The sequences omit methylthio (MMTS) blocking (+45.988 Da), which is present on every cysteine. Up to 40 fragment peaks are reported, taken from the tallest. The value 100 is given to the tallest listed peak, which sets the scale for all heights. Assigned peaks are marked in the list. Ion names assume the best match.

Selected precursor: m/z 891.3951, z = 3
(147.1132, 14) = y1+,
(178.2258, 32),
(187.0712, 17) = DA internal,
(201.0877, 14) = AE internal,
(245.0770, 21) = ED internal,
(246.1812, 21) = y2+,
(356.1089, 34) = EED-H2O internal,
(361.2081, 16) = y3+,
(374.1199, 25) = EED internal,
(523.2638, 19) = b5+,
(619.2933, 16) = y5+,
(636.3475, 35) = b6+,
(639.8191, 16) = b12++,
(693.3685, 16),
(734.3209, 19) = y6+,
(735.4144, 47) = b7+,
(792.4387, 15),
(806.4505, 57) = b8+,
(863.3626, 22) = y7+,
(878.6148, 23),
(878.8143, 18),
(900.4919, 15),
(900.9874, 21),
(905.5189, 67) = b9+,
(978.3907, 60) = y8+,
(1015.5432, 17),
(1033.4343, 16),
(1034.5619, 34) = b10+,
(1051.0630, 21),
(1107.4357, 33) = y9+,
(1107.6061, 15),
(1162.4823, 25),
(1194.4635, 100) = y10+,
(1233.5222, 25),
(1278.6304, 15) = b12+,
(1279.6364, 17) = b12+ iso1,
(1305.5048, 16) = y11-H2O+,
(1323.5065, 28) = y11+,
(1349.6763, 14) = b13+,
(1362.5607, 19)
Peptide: ISGQHLVAVEEDAESEDEDEEDVK
Confidence: high, 99%
PTMs: none
Chemical formula: C109H170N28O50
Theoretical neutral mass: 2671.1621 Da
Bonds covered: 17 of 23
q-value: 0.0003
Species: Mus musculus
Precursor neutral mass: 2671.163 Da
Order not shown by the fragments: I1-H5, E11-D12

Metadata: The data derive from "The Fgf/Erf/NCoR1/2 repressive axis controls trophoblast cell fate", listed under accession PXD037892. Species sampled: Mus musculus. Sample conditions: strain: TSGFP trophoblast stem cell line; material: trophoblast stem cells; genotype: Tbl1x-3xFlag overexpression; treatment: PD0325901; dose: 3 µM; extract: anti-FLAG co-immunoprecipitation of nuclear extract, on-bead digest; method: Orbitrap Fusion Lumos. Digestion enzyme: trypsin. The data were collected using HCD fragmentation.